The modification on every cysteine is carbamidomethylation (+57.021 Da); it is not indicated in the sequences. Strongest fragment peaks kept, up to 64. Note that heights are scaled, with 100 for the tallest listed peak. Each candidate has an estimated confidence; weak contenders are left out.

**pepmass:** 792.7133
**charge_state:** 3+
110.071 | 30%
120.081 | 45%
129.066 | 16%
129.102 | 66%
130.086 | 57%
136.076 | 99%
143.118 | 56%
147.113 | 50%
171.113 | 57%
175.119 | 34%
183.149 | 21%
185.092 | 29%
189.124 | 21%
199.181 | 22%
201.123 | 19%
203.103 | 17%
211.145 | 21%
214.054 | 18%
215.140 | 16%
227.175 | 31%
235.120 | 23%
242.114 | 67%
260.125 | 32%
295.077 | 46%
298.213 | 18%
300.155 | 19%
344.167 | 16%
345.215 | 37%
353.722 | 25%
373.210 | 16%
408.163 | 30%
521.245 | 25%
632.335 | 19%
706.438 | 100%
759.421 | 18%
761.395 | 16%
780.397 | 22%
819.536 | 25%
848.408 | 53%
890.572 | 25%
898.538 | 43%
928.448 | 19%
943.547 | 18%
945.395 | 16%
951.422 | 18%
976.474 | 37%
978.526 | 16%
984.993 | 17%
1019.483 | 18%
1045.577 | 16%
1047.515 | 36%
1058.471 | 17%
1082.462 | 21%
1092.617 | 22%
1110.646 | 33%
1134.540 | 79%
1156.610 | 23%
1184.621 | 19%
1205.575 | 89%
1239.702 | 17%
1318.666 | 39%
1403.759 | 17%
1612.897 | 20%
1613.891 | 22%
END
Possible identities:
  M[Oxidation]M[Oxidation]ILYCTLLASAQSEAEKER, 0.99
Formula: C99H166N26O35S3
Mass error: +0.4 ppm
Bonds covered: 12 of 19
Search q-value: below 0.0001
Neutral mass: 2375.118 Da
Order not fixed by the main ion series: Y5-T7, S14-E15, A16-E19
Fragment ions:
imm(Y) 136.076
y1 175.119
b2 295.077
int LLA 298.213
b3-CH4SO 344.167
b3 408.163
b4 521.245
y5 632.335
y7 848.408
y16^2 928.448
b7 945.395
y8 976.474
y17^2 984.993
y9 1047.515
b8 1058.471
y10 1134.540
y11 1205.575
y12 1318.666

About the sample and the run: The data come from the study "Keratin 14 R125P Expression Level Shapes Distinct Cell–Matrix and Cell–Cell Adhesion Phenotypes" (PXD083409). organism=Homo sapiens. Conditions of this sample: material: integrin adhesion complexes from keratinocytes; time: 72 h culture; extract: DTBP-crosslinked integrin adhesion complex isolation, in-gel trypsin digestion. Digestion of the proteins employed trypsin. Instrument: Q Exactive HF.